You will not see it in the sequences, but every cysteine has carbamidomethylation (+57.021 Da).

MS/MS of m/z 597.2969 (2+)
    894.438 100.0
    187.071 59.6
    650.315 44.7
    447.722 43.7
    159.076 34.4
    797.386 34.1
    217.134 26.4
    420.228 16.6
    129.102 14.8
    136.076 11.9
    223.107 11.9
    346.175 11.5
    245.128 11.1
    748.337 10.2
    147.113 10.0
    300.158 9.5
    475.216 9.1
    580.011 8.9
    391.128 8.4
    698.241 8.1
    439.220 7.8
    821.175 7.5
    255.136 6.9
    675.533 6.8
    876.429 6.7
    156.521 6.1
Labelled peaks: 147.113: y1, 420.228: y3, 650.315: y5, 797.386: y6, 894.438: y7, 447.722: y7++, 187.071: b2, 300.158: b3, 129.102: y1-H2O, 876.429: y7-H2O, 159.076: a2, 217.134: internal PF-CO, 245.128: internal PF, 346.175: internal PFT, 391.128: internal TEC, 475.216: internal PFTE, 748.337: internal PFTECL
Rank 1: DALPFTECLK
Confidence: high
Lower-ranked matches: none
PTMs: only the fixed ones; Elemental formula: C53H84N12O17S; Precursor error: -0.5 ppm; Backbone bonds with an ion: 6 of 9; Neutral mass: 1192.579 Da

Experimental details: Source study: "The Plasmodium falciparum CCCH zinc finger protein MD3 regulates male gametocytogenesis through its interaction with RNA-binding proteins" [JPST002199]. The study asks how the CCCH zinc finger protein MD3 controls male gametocyte development in Plasmodium falciparum. Proximity labelling (BioID) of MD3 in gametocytes, followed by mass spectrometry of the biotinylated proteins, was used to map its interaction network. Experimental condition: organism: Plasmodium falciparum. The peptides result from digestion with trypsin. Ions fragmented via HCD.